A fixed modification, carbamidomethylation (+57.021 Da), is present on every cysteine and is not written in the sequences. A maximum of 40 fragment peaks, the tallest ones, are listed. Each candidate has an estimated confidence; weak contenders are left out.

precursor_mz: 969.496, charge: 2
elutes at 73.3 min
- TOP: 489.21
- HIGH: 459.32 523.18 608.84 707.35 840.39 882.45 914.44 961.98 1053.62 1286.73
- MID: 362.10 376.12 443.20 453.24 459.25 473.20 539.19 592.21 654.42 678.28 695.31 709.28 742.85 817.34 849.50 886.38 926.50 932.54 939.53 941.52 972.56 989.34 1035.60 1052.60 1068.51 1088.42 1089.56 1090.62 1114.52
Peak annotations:
- 939.53: y(8)
- 1052.60: y(9) +L
- 1286.73: y(11) +AY
- 376.12: b(3) +CQS
- 489.21: b(4) +I
- 886.38: b(7) +YAY
Peptide: CQSIYAYLNSHLDLIK (90%)
Modified residues: only the fixed ones

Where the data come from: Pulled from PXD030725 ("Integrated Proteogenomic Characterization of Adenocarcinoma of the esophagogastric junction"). The sample derives from Homo sapiens. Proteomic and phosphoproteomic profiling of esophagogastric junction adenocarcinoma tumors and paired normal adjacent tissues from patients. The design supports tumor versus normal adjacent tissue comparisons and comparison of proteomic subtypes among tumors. Conditions of this sample: material: esophagogastric junction tissue. Proteins were cut into peptides with trypsin. The peptides were measured on autoflex.